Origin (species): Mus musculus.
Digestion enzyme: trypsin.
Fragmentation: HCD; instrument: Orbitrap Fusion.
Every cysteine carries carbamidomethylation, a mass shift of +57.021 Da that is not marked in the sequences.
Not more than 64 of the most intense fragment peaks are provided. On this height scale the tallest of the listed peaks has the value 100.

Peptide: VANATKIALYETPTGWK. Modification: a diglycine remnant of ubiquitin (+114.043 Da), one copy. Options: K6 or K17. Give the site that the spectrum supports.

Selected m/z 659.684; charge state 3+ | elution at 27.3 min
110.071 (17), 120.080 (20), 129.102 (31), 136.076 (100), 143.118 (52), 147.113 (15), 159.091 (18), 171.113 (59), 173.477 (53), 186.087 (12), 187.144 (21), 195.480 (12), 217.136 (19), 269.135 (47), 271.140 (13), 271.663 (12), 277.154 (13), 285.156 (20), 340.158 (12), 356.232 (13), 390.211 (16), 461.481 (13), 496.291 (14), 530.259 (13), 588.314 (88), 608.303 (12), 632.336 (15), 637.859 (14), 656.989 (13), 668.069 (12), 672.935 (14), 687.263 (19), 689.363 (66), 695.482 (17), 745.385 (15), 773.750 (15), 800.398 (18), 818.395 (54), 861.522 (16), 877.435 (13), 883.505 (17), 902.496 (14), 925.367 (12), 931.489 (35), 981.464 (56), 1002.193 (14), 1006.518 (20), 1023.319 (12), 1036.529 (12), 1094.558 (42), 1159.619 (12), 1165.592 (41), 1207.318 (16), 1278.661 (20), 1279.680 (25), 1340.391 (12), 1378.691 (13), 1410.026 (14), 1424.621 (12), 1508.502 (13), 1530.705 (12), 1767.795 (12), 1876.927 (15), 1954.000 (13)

There is a fit between y5 at 588.314, y6 at 689.363 and y8 at 981.464 and K6, and none between y5 at 588.314, y6 at 689.363 and y8 at 981.464 and K17. The site of modification is K6; the peptide is VANATK[GG]IALYETPTGWK.

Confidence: 99%
Fragment annotation:
mz,ion
136.076,immonium Y
588.314,y5
689.363,y6
171.113,b2
981.464,y8
818.395,y7
143.118,a2
1094.558,y9
1165.592,y10
129.102,y1-H2O
285.156,b3
1278.661,y11
800.398,y7-H2O
159.091,immonium W
883.505,b8
390.211,y3
147.113,y1
356.232,int. K[GG]I
277.154,int. LY
186.087,int. AN